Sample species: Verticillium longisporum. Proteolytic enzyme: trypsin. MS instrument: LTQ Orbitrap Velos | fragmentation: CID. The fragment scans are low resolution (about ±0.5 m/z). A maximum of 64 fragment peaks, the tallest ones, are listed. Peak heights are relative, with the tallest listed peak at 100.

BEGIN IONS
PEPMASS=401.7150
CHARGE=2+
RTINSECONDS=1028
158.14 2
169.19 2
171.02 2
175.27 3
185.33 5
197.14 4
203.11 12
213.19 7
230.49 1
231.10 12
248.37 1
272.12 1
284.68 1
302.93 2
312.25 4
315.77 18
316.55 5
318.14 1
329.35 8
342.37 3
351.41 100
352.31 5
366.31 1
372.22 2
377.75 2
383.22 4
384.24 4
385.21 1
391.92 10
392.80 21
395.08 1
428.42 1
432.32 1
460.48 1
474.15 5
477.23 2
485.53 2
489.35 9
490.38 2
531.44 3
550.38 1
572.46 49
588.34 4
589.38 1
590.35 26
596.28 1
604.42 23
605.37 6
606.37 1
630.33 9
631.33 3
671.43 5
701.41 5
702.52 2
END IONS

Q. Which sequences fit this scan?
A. MVSGVGPR, 99%

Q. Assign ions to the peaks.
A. y6 = 572.46; precursor-H2O 2+ = 392.80; b2 = 231.10; a2 = 203.11; y3 = 329.35; b2-H2O = 213.19; y7 = 671.43; b5 = 474.15; y3-NH3 = 312.25; y1 = 175.27; b6 = 531.44; y5 = 485.53; y1-NH3 = 158.14

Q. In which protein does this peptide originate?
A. Patulin synthase like protein (HYQ45_008904, A0A8I2ZLD1), residues 332 to 339; number of other genes with the same peptide: 3.

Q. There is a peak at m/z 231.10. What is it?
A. The ion at m/z 231.10 is b2, corresponding to the first 2 residues (MV), charge 1+.

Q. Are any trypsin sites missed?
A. Missed cleavages: none.